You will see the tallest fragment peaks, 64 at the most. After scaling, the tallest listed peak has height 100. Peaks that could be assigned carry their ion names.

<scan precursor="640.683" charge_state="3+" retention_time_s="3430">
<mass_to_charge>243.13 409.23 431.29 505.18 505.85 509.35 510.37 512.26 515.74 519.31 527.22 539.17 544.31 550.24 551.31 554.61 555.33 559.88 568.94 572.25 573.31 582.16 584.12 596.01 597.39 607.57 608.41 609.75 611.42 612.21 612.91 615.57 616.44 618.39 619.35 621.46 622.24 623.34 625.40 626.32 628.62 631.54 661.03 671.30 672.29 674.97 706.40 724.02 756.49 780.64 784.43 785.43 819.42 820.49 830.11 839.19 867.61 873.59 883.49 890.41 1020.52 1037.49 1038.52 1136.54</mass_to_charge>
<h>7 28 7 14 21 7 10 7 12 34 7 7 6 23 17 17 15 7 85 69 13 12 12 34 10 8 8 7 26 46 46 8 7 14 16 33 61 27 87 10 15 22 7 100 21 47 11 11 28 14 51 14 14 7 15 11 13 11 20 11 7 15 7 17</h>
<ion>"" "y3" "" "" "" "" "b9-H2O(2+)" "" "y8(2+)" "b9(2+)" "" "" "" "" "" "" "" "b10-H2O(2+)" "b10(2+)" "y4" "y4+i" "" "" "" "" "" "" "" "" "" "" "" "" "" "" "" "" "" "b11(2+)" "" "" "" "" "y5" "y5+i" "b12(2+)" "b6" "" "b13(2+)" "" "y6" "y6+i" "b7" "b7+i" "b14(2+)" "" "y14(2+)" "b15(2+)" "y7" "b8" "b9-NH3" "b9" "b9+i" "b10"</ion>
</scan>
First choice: VSDKYLLAM(ox)VIVYFSR
P(correct): 0.99
Explained intensity: 55% | Cleavages seen: 11 of 15 | Precursor neutral mass: 1919.027 Da

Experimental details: Sample conditions: run type: standard; material: synthetic tryptic peptide pool. MS2 spectra: CID, acquired on Orbitrap Fusion ETD. MS2 resolution: low (0.5 m/z tolerance). Material: synthetic peptides.